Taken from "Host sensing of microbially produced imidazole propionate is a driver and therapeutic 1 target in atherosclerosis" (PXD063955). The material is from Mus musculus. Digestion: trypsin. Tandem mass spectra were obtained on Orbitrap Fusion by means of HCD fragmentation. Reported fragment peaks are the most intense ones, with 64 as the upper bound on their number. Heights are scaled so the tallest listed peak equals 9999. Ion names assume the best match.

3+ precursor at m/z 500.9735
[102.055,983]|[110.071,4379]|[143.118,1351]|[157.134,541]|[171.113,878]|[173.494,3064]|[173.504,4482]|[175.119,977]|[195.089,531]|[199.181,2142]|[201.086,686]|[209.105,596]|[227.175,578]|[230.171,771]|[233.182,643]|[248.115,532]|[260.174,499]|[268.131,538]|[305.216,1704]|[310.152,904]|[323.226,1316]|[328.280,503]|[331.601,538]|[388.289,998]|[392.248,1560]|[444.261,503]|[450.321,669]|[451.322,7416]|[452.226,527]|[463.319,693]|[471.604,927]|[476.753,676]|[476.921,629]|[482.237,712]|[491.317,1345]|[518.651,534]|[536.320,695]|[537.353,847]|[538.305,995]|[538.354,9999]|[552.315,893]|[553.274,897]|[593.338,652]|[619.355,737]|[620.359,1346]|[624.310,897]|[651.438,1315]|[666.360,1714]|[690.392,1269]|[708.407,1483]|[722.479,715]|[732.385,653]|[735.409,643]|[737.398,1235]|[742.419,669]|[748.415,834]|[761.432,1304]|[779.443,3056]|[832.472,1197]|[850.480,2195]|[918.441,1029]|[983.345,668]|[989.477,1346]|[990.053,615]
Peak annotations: 451.32 -> y1 +K[+304.2071], 538.35 -> y2 +S, 651.44 -> y3 +L, 722.48 -> y4 +A, 227.18 -> b2 +LL, 536.32 -> b5 +TAH, 708.41 -> b7 +TA, 779.44 -> b8 +A, 850.48 -> b9 +A, 619.36 -> b6-H2O, 690.39 -> b7-H2O, 761.43 -> b8-H2O, 832.47 -> b9-H2O, 199.18 -> a2, 209.11 -> internal AH, 310.15 -> internal TAH, 110.07 -> imm H, 305.22 -> tag ion
Assignment: LLTAHTAAALSK[+304.2071] (prob. 0.99)
Elemental formula: C61[13C]7H118N16[15N]2O19 | Calculated monoisotopic mass: 1499.8996 Da | Precursor error: -0.6 ppm | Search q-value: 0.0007 | Source protein: NADH dehydrogenase (Ubiquinone) flavoprotein 3 (Ndufv3, Q91WP8) | Position in protein: 67-78 | Species: Mus musculus | Precursor neutral mass: 1499.899 Da | Order taken from the database: T3-H5, T6-A7